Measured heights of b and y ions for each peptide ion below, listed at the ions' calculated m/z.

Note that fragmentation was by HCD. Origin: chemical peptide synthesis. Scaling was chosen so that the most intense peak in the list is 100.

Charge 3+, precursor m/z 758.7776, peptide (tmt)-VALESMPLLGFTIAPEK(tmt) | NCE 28
<pre>
301.689 = 11 = y3^2
337.208 = 4 = y4^2
376.276 = 6 = y1
505.318 = 2 = y2
513.360 = 1 = b3
602.371 = 100 = y3
642.402 = 3 = b4
673.408 = 45 = y4
729.434 = 5 = b5
786.492 = 12 = y5
860.475 = 31 = b6
887.540 = 8 = y6
1034.608 = 2 = y7
1070.612 = 14 = b8
1091.630 = 5 = y8
1183.696 = 7 = b9
1240.717 = 6 = b10
1387.786 = 2 = b11
</pre>

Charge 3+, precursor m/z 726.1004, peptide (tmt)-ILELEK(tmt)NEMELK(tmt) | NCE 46
<pre>
343.254 = 100 = b1
376.276 = 68 = y1
456.338 = 46 = b2
489.360 = 38 = y2
585.381 = 92 = b3
592.886 = 5 = b6^2
618.402 = 17 = y3
649.908 = 9 = b7^2
675.397 = 4 = y7^2
698.465 = 29 = b4
714.429 = 18 = b8^2
749.443 = 21 = y4
779.949 = 3 = b9^2
827.508 = 29 = b5
878.485 = 10 = y5
917.523 = 2 = y11^2
992.528 = 16 = y6
1298.808 = 2 = b7
</pre>

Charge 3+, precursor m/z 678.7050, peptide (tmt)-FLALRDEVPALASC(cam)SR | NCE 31
<pre>
175.119 = 19 = y1
255.110 = 2 = y4^2
262.151 = 5 = y2
377.239 = 9 = b1
415.776 = 19 = b5^2
431.216 = 29 = y8^2
473.290 = 36 = b6^2
490.323 = 8 = b2
509.214 = 7 = y4
537.811 = 80 = b7^2
561.360 = 12 = b3
580.251 = 18 = y5
587.345 = 53 = b8^2
635.871 = 8 = b9^2
671.390 = 31 = b10^2
693.335 = 16 = y6
727.932 = 31 = b11^2
763.451 = 31 = b12^2
764.372 = 10 = y7
772.896 = 11 = y14^2
806.967 = 16 = b13^2
829.438 = 21 = y15^2
861.425 = 100 = y8
886.982 = 6 = b14^2
930.498 = 13 = b15^2
960.493 = 35 = y9
1074.615 = 5 = b7
1089.536 = 22 = y10
1173.683 = 11 = b8
1204.563 = 11 = y11
1341.773 = 2 = b10
</pre>

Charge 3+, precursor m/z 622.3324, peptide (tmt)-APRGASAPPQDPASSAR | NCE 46
<pre>
175.119 = 19 = y1
246.156 = 3 = y2
277.684 = 5 = b3^2
294.659 = 2 = y6^2
301.207 = 14 = b1
306.195 = 1 = b4^2
333.188 = 4 = y3
341.714 = 2 = b5^2
385.230 = 10 = b6^2
420.220 = 5 = y4
420.748 = 17 = b7^2
464.728 = 2 = y9^2
469.274 = 17 = b8^2
491.257 = 5 = y5
513.254 = 2 = y10^2
517.801 = 2 = b9^2
554.361 = 1 = b3
581.830 = 4 = b10^2
588.310 = 100 = y6
639.344 = 15 = b11^2
703.337 = 4 = y7
769.452 = 6 = b6
831.396 = 3 = y8
840.489 = 8 = b7
928.448 = 8 = y9
1025.501 = 3 = y10
</pre>

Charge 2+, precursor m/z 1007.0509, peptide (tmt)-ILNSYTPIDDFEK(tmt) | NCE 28
<pre>
343.254 = 70 = b1
376.276 = 44 = y1
456.338 = 42 = b2
505.318 = 13 = y2
546.792 = 2 = y7^2
570.381 = 32 = b3
652.387 = 72 = y3
657.413 = 31 = b4
767.414 = 58 = y4
820.477 = 41 = b5
882.441 = 19 = y5
921.524 = 70 = b6
995.525 = 4 = y6
1092.578 = 100 = y7
1131.661 = 10 = b8
1193.625 = 35 = y8
1246.688 = 32 = b9
1356.688 = 18 = y9
1361.715 = 34 = b10
1443.720 = 19 = y10
1508.783 = 6 = b11
1557.763 = 25 = y11
1637.826 = 11 = b12
1670.848 = 28 = y12
</pre>

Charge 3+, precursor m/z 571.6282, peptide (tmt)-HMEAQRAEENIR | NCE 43
<pre>
175.119 = 100 = y1
184.118 = 7 = b1^2
249.638 = 5 = b2^2
288.203 = 10 = y2
314.160 = 26 = b3^2
349.678 = 9 = b4^2
367.229 = 74 = b1
402.246 = 27 = y3
413.708 = 4 = b5^2
444.238 = 4 = y7^2
491.758 = 13 = b6^2
498.270 = 23 = b2
508.268 = 3 = y8^2
527.277 = 4 = b7^2
531.289 = 27 = y4
543.786 = 28 = y9^2
591.798 = 14 = b8^2
608.307 = 7 = y10^2
627.312 = 37 = b3
656.319 = 25 = b9^2
660.331 = 20 = y5
673.828 = 24 = y11^2
698.349 = 18 = b4
713.341 = 46 = b10^2
731.368 = 43 = y6
769.883 = 13 = b11^2
826.408 = 8 = b5
</pre>

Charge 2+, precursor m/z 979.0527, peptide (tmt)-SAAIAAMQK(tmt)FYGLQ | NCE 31
<pre>
147.076 = 11 = y1
260.160 = 6 = y2
317.202 = 35 = b1
388.239 = 44 = b2
459.276 = 100 = b3
480.245 = 7 = y4
572.361 = 86 = b4
627.314 = 4 = y5
643.398 = 61 = b5
665.899 = 56 = b9^2
714.435 = 46 = b6
739.434 = 65 = b10^2
820.965 = 71 = b11^2
845.475 = 20 = b7
849.476 = 73 = b12^2
906.018 = 86 = b13^2
973.534 = 16 = b8
984.572 = 21 = y6
1112.630 = 14 = y7
1243.671 = 13 = y8
1314.708 = 15 = y9
1330.792 = 4 = b9
1385.745 = 21 = y10
1477.860 = 3 = b10
1498.829 = 6 = y11
1569.866 = 5 = y12
1640.903 = 4 = y13
</pre>